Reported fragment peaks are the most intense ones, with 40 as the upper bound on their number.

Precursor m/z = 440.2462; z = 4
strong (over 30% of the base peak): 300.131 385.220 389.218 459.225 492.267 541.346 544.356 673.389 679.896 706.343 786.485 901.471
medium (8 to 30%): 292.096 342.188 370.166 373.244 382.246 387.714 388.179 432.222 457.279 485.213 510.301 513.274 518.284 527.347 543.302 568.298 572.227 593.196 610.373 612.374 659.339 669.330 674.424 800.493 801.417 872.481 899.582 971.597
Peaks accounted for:
| m/z | ion |
|---|---|
| 544.356 | y4 |
| 673.389 | y5 +E |
| 786.485 | y6 +I |
| 899.582 | y7 +L |
| 543.302 | b11(2+) |
Rank 1: AESLSGKDALIEQLKR
Probability: 0.90
Modifications: none; Elemental formula: C75H132N22O26; Theoretical neutral mass: 1756.9683 Da; Precursor error: -7.2 ppm; Backbone bonds with an ion: 4 of 15; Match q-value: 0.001; Protein: Saccharopine dehydrogenase [NAD(+), L-lysine-forming] (Fjoh_4787, A5FAH7); Position in protein: 157-172; Protein's organism: Flavobacterium johnsoniae; Residues whose order the peaks leave open: A1-A9, Q13-R16

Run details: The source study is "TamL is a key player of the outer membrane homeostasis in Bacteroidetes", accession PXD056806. Derived from Flavobacterium johnsoniae. Conditions of this sample: medium: CYE medium. Digested with trypsin. Acquisition was done on timsTOF Pro.